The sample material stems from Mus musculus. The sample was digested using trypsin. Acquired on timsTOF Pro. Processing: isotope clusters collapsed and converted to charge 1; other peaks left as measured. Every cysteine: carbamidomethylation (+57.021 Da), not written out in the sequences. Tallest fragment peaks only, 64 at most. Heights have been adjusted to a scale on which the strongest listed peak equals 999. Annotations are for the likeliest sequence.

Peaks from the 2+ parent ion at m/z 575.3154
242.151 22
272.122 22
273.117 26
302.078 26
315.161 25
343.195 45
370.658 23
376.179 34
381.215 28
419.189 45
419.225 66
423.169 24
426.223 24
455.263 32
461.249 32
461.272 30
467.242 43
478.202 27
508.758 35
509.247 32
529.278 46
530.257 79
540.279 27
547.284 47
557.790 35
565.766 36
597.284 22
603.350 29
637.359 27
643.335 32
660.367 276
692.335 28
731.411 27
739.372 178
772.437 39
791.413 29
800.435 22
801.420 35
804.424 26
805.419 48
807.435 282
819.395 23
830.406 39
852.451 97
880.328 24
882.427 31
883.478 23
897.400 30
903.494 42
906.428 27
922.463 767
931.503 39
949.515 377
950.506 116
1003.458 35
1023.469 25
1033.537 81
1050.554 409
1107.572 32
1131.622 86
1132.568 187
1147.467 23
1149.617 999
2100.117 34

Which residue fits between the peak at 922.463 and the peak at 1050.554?
Observed difference: 128.091. Matching residue: lysine (K). Residue mass: 128.095.

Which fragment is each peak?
{"y4": 419.225, "y5": 547.284, "y6": 660.367, "y7": 807.435, "y8": 922.463, "y9": 1050.554, "b3": 343.195, "b5": 603.350, "b6": 731.411, "y5-H2O": 529.278, "y5-NH3": 530.257, "y6-NH3": 643.335, "y9-NH3": 1033.537, "b7-H2O": 800.435, "b7-NH3": 801.420, "LQ internal": 242.151, "SQG internal": 273.117}

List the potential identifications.
VKDFLQSQGK
Conf.: 0.99

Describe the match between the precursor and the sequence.
The computed m/z is 575.3168; the error is therefore -2.4 ppm.